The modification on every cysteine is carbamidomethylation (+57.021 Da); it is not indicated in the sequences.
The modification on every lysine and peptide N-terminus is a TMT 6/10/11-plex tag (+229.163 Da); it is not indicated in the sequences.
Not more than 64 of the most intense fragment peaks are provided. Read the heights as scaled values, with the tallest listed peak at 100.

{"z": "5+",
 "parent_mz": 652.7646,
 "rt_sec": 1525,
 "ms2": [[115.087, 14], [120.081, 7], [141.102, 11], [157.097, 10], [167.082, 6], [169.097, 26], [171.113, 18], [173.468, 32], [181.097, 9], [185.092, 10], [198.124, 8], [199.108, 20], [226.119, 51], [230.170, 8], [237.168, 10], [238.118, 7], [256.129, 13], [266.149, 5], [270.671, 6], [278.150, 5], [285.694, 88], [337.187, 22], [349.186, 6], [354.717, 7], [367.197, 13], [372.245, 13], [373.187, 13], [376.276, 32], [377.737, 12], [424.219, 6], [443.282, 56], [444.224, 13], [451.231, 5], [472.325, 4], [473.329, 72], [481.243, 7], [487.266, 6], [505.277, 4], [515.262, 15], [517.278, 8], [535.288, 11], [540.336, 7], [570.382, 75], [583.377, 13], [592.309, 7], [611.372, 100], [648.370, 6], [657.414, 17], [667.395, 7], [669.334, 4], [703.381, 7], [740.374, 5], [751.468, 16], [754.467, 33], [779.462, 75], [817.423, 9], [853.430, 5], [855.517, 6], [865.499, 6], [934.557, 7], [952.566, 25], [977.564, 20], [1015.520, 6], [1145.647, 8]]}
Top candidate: AAAPAPAPTPAPAPASPQPQFAAPTPSPPK
Confidence in the match: 90%
Formula: C145[13C]8H237N35[15N]2O41
Precursor mass error: +1.8 ppm
Matched intensity: 87%
Cleavages seen: 14 of 29
Residues the ladder does not order: A1-A2, P6-A7, P8-T9, P10-A11, P12-A23
Fragment matches: imm. F = 120.081, internal AP-CO = 141.102, internal SP-CO = 157.097, internal SP-H2O = 167.082, internal AP = 169.097, internal PT-CO = 171.113, internal PT-H2O = 181.097, internal SP = 185.092, internal PQ-CO = 198.124, internal PT = 199.108, internal PQ = 226.119, intact tag = 230.170, y2++ = 237.168, internal PAS-H2O = 238.118, internal PAS = 256.129, internal PAP = 266.149, y3++ = 285.694, internal APAP = 337.187, internal PAPT = 367.197, b2+ = 372.245, internal PQF = 373.187, y1+ = 376.276, y5++ = 377.737, internal PAPAS = 424.219, b3+ = 443.282, internal PQFA = 444.224, internal PQPQ = 451.231, y2+ = 473.329, internal PASPQ = 481.243, internal PAPAPA = 505.277, internal PQFAA = 515.262, internal PAPAPT = 535.288, b4+ = 540.336, y3+ = 570.382, a5+ = 583.377, b5+ = 611.372, y4+ = 657.414, internal PQPQFA = 669.334, a7+ = 751.468, y5+ = 754.467, b7+ = 779.462, y6+ = 855.517, y7-H2O+ = 934.557, y7+ = 952.566, b9+ = 977.564, b11+ = 1145.647

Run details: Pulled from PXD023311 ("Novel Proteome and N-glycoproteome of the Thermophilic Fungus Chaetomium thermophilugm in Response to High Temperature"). Sampled organism(s): Thermochaetoides thermophila. Mycelium ground in liquid nitrogen, phenol extraction, trypsin digestion, TMT-10plex labelling, high-pH reversed-phase fractionation; HILIC glycopeptide enrichment with PNGase F deglycosylation; nanoLC-MS/MS data-dependent acquisition on Orbitrap. Sample conditions: strain: CGMCC 3.17990; material: mycelium; medium: CCM medium; time: 3 days growth; temperature: 30, 50 and 55 °C mixed in one TMT set; fraction: 3. Digested with trypsin. The fragmentation method was HCD, and the measurements were made on Q Exactive Plus.